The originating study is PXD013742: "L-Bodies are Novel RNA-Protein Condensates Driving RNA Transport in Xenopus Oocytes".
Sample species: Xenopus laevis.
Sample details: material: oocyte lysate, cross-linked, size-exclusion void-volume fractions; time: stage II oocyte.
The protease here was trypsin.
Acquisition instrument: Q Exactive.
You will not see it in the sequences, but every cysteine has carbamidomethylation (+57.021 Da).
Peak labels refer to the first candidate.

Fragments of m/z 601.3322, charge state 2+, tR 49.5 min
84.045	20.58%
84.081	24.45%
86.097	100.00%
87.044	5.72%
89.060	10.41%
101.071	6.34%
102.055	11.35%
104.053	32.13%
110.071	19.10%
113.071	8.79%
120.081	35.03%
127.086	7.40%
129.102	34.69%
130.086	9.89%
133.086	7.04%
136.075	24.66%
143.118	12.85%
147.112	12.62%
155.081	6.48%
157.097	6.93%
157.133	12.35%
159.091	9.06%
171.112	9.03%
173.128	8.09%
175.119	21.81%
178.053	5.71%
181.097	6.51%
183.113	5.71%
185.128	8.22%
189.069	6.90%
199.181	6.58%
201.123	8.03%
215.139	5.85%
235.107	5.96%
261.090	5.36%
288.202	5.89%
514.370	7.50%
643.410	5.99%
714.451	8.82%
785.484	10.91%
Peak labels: y_1 at 175.119, y_2 at 288.202, y_4 at 514.370, y_5 at 643.410, y_6 at 714.451, y_7 at 785.484, b_2 at 157.097, a_2 at 129.102, int GM at 189.069, int ME at 261.090, imm. E-H2O at 84.045, imm. L/I at 86.097, imm. E at 102.055, imm. M at 104.053
Proposed sequence: VGMEAAEILLR
Match confidence: high
Alternatives: none close
Mods: none; Elemental formula: C52H92N14O16S; Calculated mass: 1200.6536 Da; Mass error: -3.2 ppm; Matched intensity: 50%; Order not shown by the fragments: V1-G2, M3-E4